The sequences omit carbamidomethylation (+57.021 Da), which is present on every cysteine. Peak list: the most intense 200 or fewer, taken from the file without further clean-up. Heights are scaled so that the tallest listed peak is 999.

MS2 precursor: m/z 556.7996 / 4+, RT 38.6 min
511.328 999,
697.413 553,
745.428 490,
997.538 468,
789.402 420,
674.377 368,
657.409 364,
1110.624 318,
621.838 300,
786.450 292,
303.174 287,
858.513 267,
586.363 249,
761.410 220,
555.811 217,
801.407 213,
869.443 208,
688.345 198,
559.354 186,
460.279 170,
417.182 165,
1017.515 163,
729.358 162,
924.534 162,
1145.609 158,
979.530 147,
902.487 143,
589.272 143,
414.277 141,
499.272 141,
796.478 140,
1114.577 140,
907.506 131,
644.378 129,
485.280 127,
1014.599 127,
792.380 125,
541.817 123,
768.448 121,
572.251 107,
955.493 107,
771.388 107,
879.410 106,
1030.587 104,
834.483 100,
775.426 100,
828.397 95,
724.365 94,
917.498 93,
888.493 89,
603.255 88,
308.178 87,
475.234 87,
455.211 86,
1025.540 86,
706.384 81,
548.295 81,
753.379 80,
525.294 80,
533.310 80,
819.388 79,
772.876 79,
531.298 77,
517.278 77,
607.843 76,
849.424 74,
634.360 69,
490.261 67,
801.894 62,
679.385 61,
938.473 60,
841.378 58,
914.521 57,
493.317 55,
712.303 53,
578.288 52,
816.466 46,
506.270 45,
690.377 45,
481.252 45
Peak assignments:
- 460.279: y4
- 559.354: y5
- 674.377: y6
- 789.402: y7
- 902.487: y8
- 1017.515: y9
- 1114.577: y10
- 533.310: b4
- 634.360: b5
- 834.483: b7
- 997.538: b8
- 499.272: b8(2+)
- 1110.624: b9
- 771.388: y7-H2O
- 816.466: b7-H2O
- 979.530: b8-H2O
- 938.473: b16-H2O(2+)
Proposed sequence: KKFETLSYLPDLS[Formyl]DVELAK (prob. 90%)
Bond coverage: 11 of 18
Order not fixed by the main ion series: K1-E4, L6-S7, E16-K19

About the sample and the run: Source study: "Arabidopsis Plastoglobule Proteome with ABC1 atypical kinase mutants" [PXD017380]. Taxon: Arabidopsis thaliana. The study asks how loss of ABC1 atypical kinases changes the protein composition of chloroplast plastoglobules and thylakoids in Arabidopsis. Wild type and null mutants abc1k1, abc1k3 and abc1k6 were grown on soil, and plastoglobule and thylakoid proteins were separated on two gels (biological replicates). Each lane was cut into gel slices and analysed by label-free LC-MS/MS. Experimental condition: strain: Col-0; time: 2.5 weeks growth; medium: soil, 16 hour photoperiod. Digested with trypsin. Instrument | Q Exactive.